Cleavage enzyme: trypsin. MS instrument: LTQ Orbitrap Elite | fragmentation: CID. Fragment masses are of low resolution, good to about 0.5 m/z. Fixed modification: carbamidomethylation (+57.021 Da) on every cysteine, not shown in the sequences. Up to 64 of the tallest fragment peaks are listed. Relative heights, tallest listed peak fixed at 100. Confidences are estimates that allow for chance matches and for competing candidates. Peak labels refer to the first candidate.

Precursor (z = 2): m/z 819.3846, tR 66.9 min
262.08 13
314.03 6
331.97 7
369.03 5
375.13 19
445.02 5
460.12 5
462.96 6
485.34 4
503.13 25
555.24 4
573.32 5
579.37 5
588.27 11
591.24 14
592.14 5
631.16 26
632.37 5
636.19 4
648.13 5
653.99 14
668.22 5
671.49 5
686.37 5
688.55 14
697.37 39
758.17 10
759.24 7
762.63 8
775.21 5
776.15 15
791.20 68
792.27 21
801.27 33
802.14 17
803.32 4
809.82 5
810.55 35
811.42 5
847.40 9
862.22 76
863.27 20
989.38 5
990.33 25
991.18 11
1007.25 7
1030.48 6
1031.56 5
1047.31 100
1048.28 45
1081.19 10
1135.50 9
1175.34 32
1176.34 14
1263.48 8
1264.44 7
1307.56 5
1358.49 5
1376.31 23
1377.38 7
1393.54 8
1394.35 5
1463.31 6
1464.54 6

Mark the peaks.
262.08	y2 +SR
375.13	y3 +L
503.13	y4 +Q
631.16	y5 +Q
791.20	y6 +C
862.22	y7 +A
990.33	y8 +Q
1047.31	y9 +G
1175.34	y10 +Q
588.27	y10++
653.99	y11++ +M
1393.54	y12 +S
697.37	y12++
762.63	y13++ +M
331.97	b3 +LMS
462.96	b4 +M
591.24	b5 +Q
648.13	b6 +G
776.15	b7 +Q
847.40	b8 +A
1007.25	b9 +C
1263.48	b11 +QQ
1376.31	b12 +L
314.03	b3-H2O
445.02	b4-H2O
758.17	b7-H2O
1358.49	b12-H2O
810.55	precursor-H2O++
592.14	b5 iso1
792.27	y6 iso1
863.27	y7 iso1
991.18	y8 iso1
1048.28	y9 iso1
1176.34	y10 iso1
1264.44	b11 iso1
1377.38	b12 iso1
1394.35	y12 iso1

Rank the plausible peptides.
#1 LMSMQGQACQQLSR - very high, 99%

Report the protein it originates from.
Inner membrane protein YccS (yccS, P75870), residues 277 to 290.

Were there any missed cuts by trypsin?
The peptide contains none.